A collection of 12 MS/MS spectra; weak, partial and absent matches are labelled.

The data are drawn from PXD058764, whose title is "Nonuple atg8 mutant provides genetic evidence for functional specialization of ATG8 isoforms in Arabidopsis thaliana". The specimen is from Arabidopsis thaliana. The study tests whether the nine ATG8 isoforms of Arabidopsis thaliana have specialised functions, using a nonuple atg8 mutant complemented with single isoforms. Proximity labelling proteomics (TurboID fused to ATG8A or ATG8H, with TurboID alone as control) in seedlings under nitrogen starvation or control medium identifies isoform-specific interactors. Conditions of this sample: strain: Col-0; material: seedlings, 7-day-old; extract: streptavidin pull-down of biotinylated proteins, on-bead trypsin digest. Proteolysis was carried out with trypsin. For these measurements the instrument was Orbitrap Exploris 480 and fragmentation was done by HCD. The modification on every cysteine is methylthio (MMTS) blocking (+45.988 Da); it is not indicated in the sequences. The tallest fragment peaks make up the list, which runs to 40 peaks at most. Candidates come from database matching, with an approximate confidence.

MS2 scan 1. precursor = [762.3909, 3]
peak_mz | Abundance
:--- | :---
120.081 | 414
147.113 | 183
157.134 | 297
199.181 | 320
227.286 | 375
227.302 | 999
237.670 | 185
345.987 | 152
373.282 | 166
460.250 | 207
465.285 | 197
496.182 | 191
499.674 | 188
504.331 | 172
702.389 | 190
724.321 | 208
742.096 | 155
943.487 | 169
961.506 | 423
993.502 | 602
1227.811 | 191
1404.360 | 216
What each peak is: none
ID: no confident match

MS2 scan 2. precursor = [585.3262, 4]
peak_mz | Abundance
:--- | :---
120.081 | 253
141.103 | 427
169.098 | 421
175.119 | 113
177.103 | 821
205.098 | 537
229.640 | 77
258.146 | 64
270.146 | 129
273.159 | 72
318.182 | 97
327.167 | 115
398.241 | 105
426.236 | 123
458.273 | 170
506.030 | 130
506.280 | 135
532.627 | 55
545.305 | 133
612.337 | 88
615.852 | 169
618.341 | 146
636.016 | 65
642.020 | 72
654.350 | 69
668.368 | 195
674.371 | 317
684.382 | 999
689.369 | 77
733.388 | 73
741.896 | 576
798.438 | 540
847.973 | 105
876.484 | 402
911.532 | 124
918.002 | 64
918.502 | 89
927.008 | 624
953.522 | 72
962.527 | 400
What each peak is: none
ID: unidentified

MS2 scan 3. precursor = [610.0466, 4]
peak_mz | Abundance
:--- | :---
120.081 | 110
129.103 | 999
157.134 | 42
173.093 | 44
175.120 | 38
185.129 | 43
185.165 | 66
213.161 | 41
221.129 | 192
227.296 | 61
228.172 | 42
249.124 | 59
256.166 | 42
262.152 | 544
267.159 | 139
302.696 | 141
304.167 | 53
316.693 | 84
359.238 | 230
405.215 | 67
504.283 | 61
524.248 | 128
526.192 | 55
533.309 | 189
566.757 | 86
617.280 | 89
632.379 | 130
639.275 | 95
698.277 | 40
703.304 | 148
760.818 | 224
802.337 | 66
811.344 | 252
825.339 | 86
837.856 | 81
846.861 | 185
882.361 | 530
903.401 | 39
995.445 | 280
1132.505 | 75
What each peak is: none
ID: not identified

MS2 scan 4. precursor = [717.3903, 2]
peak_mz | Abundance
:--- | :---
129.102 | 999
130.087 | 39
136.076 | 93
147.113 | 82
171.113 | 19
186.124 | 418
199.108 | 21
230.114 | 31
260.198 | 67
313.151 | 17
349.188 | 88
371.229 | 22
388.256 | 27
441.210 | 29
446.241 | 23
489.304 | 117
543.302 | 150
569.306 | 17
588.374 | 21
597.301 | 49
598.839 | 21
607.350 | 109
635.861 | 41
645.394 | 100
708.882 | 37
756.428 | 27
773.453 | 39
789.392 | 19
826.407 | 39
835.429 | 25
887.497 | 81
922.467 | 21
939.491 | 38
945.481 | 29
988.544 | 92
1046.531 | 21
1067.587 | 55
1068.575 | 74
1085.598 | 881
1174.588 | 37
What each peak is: none
ID: no confident match

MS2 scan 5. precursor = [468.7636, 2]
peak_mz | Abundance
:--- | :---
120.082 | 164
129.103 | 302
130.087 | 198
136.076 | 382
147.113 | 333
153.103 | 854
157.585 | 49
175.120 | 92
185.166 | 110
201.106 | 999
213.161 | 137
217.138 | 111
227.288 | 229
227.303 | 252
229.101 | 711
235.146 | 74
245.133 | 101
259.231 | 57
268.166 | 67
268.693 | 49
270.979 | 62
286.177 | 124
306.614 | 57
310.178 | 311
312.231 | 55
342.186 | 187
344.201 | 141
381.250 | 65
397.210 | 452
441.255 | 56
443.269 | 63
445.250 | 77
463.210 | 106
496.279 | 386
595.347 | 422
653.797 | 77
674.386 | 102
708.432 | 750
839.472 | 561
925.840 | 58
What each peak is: none
ID: no confident match

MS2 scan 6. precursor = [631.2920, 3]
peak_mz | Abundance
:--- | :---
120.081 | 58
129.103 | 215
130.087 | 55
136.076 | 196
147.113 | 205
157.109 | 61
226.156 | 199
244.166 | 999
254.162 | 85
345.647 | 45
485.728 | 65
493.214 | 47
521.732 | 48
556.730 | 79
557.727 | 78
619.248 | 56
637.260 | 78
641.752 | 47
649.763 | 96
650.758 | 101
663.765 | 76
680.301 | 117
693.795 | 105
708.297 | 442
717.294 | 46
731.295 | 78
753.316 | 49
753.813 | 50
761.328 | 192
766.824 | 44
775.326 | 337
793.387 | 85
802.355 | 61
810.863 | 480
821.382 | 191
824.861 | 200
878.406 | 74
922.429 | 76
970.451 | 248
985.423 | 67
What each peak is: none
ID: no confident match

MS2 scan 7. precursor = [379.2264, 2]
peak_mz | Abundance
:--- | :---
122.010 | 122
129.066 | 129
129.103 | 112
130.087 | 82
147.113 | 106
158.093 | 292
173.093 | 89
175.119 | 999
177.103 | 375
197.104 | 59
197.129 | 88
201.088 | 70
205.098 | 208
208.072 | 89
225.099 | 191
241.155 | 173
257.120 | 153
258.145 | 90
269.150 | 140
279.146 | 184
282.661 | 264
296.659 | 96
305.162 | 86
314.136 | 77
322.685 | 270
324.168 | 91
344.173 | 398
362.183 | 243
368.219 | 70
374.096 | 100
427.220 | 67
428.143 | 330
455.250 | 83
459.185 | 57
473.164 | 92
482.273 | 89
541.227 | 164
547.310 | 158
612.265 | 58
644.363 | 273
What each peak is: 147.113: y1 | 547.310: y5 | 644.363: y6 | 322.685: y6^2 | 427.220: b4 | 129.103: y1-H2O | 130.087: y1-NH3
ID: IPSEIAK (0.65)

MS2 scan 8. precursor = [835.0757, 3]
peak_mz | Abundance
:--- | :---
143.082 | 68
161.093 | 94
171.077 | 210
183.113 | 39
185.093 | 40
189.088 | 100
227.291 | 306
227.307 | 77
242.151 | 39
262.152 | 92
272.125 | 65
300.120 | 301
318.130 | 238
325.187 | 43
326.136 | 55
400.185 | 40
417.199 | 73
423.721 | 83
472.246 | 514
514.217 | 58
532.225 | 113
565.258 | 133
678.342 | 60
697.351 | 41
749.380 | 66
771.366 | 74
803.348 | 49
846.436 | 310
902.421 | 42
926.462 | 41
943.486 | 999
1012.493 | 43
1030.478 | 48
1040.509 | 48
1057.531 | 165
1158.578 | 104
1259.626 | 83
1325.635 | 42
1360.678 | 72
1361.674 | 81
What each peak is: none
ID: no confident match

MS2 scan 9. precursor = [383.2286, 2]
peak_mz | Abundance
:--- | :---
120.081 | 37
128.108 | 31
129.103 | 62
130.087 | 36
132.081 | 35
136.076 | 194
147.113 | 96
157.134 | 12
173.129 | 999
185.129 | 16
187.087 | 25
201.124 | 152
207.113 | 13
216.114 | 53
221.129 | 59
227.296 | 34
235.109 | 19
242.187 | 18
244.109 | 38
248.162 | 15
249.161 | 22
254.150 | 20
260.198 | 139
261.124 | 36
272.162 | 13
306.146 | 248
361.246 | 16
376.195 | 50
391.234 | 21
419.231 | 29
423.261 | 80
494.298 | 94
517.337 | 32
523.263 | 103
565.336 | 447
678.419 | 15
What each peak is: 147.113: y1 | 260.198: y2 | 423.261: y3 | 494.298: y4 | 565.336: y5 | 678.419: y6 | 201.124: b2 | 272.162: b3 | 129.103: y1-H2O | 130.087: y1-NH3 | 242.187: y2-H2O | 254.150: b3-H2O | 173.129: a2 | 157.134: int(LA-CO) | 185.129: int(LA) | 207.113: int(AY-CO) | 235.109: int(AY) | 306.146: int(AAY) | 419.231: int(LAAY) | 136.076: immonium Y
ID: SLAAYLK (0.70); else SLAAYIK (0.25)

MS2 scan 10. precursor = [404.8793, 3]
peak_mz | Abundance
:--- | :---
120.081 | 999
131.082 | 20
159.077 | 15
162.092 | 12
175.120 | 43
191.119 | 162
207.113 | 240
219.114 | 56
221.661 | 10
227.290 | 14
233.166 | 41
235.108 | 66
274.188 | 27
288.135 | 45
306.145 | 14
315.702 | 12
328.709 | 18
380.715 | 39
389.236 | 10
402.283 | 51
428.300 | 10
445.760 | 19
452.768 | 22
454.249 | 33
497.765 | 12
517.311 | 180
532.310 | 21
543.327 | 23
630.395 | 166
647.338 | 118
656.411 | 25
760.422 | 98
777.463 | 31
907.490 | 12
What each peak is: none
ID: not identified

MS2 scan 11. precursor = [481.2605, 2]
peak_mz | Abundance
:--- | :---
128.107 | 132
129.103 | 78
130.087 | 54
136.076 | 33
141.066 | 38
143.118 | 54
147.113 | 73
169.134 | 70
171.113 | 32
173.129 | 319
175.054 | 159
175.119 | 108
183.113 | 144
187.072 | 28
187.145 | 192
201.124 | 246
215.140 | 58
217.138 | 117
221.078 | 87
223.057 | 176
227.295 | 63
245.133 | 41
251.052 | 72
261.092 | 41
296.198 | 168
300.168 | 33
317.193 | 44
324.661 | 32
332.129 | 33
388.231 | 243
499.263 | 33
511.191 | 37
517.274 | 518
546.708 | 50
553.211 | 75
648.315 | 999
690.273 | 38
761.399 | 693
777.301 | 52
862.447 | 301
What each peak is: none
ID: unassigned

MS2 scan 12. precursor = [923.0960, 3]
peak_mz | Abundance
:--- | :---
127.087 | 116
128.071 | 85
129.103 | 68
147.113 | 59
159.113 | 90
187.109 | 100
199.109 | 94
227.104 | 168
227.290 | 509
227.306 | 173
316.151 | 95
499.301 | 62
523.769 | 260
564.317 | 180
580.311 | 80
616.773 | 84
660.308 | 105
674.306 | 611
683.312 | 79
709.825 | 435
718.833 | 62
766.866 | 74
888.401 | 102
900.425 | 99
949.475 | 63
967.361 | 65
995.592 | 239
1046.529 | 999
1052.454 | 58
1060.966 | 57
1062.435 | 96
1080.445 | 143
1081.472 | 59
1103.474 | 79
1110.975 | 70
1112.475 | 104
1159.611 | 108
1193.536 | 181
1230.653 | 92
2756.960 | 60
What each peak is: none
ID: unidentified